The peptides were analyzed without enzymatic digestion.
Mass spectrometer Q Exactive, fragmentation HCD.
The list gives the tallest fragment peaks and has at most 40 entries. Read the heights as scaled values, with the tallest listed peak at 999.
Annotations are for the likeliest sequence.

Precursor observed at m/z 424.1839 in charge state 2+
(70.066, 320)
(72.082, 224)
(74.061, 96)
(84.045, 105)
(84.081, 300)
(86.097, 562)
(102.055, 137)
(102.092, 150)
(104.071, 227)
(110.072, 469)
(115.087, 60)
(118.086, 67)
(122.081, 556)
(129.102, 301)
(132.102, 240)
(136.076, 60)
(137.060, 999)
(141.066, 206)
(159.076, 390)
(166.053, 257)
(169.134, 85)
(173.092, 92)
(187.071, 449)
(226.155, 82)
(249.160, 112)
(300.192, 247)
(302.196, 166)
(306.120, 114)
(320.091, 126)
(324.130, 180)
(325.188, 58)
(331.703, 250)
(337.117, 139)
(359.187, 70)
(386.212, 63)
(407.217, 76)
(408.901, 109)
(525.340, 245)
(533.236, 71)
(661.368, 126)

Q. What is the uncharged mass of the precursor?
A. Applying (m/z − 1.00728) × 2 yields 846.353 Da.

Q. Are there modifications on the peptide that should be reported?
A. Yes, the peptide is modified: oxidation on M9.

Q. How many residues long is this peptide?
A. Residue count: 9.

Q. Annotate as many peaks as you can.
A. 166.05: y(1), 337.12: y(3), 533.24: y(5), 187.07: b(2), 320.09: y(3)-NH3, 159.08: a(2), 325.19: int(AGPV), 70.07: Imm-P, 72.08: Imm-V, 84.05: Imm-E-H2O, 102.06: Imm-E

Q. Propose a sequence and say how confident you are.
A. GEAGPVGNM[+15.9949] (99%)

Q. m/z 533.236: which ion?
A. The peak at m/z 533.236 is the ion y(5), which here means the last 5 residues (PVGNM), charge 1+.